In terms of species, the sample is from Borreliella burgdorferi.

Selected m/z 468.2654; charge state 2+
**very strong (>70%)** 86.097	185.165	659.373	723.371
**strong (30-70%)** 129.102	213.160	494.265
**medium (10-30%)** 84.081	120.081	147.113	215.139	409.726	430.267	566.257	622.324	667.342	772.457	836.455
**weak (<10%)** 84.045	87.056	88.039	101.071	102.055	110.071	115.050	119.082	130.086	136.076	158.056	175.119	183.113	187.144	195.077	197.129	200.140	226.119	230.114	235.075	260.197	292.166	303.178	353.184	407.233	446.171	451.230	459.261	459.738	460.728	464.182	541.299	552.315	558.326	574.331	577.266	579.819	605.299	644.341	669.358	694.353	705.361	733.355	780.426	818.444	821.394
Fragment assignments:
84.05	immonium Q-NH3
84.08	immonium K-NH3
86.10	immonium L/I
101.07	immonium Q
129.10	y1-H2O
130.09	y1-NH3
147.11	y1
185.17	a2
187.14	internal-LT-CO
197.13	internal-LT-H2O
213.16	b2
215.14	internal-LT
230.11	internal-TQ
235.08	internal-SM(+15.99)
260.20	y2
353.18	y6-H2O^2
407.23	y3
409.73	y7-H2O^2
430.27	y4-CH4SO
459.26	prec-H2O^2
464.18	internal-TQSM(+15.99)
494.27	y4
558.33	y5-CH4SO
605.30	y5-NH3
622.32	y5
659.37	y6-CH4SO
705.36	y6-H2O
723.37	y6
772.46	y7-CH4SO
818.44	y7-H2O
836.46	y7
Proposed peptide: VLTQSM(+15.99)IK
Confidence: 99%
Formula: C40H74N10O13S
Precursor error: +0.5 ppm
Matched intensity: 75%
Order not shown by the fragments: none